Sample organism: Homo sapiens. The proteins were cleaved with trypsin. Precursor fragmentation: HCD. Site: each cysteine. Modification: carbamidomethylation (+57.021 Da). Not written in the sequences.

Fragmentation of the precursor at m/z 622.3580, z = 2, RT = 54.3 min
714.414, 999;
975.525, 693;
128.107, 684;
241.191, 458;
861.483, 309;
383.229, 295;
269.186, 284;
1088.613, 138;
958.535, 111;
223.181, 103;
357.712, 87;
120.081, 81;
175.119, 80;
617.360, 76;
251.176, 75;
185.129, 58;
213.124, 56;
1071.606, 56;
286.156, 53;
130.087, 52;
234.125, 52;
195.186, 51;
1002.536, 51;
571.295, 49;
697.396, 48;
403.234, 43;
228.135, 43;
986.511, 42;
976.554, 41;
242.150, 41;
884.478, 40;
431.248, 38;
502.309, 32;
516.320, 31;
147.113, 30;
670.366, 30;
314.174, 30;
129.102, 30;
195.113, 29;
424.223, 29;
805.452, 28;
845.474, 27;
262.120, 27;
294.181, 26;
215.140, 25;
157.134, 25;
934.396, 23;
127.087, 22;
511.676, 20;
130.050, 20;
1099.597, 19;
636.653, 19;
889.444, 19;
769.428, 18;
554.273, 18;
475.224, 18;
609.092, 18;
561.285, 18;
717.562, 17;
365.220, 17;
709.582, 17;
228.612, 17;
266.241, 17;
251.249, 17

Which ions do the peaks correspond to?
175.119 (y1), 403.234 (y3), 516.320 (y4), 617.360 (y5), 714.414 (y6), 357.712 (y6++), 861.483 (y7), 431.248 (y7++), 975.525 (y8), 1088.613 (y9), 269.186 (b2), 383.229 (b3), 286.156 (y2-H2O), 697.396 (y6-NH3), 251.176 (b2-H2O), 365.220 (b3-H2O), 128.107 (a1), 241.191 (a2), 215.140 (internal-TI), 228.135 (internal-LN), 234.125 (internal-NF-CO), 262.120 (internal-NF), 120.081 (imm. F)

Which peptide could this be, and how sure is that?
(ac)-LLNFPTIVER, high

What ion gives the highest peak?
The ion y6 accounts for m/z 714.414: the last 6 residues (PTIVER), charge 1+.

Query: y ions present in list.
y1, y3, y4, y5, y6, y7, y8 and y9.